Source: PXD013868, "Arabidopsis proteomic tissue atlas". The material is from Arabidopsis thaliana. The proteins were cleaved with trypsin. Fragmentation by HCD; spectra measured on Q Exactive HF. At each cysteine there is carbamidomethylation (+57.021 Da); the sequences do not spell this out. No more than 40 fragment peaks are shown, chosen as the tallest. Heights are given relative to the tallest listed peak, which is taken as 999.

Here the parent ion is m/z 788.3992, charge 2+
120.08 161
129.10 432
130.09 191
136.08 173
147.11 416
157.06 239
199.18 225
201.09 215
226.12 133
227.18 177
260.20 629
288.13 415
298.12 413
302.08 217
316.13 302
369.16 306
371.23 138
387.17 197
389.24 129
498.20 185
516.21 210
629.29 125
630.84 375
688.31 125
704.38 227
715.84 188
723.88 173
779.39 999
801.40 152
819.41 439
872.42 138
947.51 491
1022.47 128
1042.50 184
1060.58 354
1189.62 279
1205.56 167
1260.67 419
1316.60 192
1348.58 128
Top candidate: EWAELKDSVEELK (0.99)
Chemical formula: C70H110N16O25
Theoretical neutral mass: 1574.7828 Da
Precursor error: +0.7 ppm
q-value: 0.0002
Stretches of unproven order: S8-E10
Annotation:
120.08 161 unknown
129.10 432 y(1)-H2O
130.09 191 y(1)-NH3
136.08 173 unknown
147.11 416 y(1)
157.06 239 unknown
199.18 225 unknown
201.09 215 int(AE)
226.12 133 unknown
227.18 177 unknown
260.20 629 y(2)
288.13 415 a(2)
298.12 413 b(2)-H2O
302.08 217 unknown
316.13 302 b(2)
369.16 306 b(3)-H2O
371.23 138 y(3)-H2O
387.17 197 b(3)
389.24 129 y(3)
498.20 185 b(4)-H2O
516.21 210 b(4)
629.29 125 b(5)
630.84 375 y(11) 2+
688.31 125 unknown
704.38 227 y(6)
715.84 188 unknown
723.88 173 y(12) 2+
779.39 999 precursor-H2O 2+
801.40 152 y(7)-H2O
819.41 439 y(7)
872.42 138 b(7)
947.51 491 y(8)
1022.47 128 unknown
1042.50 184 unknown
1060.58 354 y(9)
1189.62 279 y(10)
1205.56 167 unknown
1260.67 419 y(11)
1316.60 192 b(11)
1348.58 128 unknown